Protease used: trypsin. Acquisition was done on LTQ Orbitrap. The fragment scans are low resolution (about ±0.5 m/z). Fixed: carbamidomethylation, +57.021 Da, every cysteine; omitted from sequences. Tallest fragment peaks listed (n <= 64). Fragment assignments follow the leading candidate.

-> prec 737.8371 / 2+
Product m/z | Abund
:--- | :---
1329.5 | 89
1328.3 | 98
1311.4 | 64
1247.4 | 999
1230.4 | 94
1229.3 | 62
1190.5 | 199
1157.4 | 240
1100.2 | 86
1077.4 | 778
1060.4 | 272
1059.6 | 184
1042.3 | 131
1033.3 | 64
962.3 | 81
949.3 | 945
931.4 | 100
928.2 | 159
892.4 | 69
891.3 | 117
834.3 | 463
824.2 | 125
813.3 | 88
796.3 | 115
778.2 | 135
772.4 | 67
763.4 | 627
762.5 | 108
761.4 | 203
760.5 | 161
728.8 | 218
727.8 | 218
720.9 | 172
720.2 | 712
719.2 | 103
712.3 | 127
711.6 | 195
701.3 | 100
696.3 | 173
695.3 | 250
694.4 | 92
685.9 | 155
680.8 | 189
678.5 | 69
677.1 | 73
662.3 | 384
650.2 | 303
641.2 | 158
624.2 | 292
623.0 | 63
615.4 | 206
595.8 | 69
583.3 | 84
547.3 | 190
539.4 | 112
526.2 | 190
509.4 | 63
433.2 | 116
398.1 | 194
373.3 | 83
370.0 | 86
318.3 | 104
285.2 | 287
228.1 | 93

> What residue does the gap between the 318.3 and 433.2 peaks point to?
With a residue mass of 115.0, aspartate (D) matches the gap of 114.9.

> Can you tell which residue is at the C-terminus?
Residue: lysine (K).

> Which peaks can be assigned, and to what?
1247.4 = y12, 949.3 = y9, 1077.4 = y10, 763.4 = y7, 834.3 = y8, 662.3 = y6, 624.2 = b6-NH3, 285.2 = b3, 695.3 = b7-NH3, 1157.4 = b11, 1190.5 = y11, 398.1 = b4, 547.3 = y5, 526.2 = b5, 680.8 = y13++, 928.2 = b9, 641.2 = b6, 1042.3 = b10, 433.2 = y4, 796.3 = b8-NH3, 539.4 = y10++, 318.3 = y3, 931.4 = y9-H2O, 228.1 = b2, 813.3 = b8, 595.8 = y11++, 1311.4 = b13-NH3, 509.4 = b5-NH3

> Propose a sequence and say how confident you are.
NLGLQDATDNDGNK
Probability correct: 99%

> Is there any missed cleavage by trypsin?
Zero missed sites.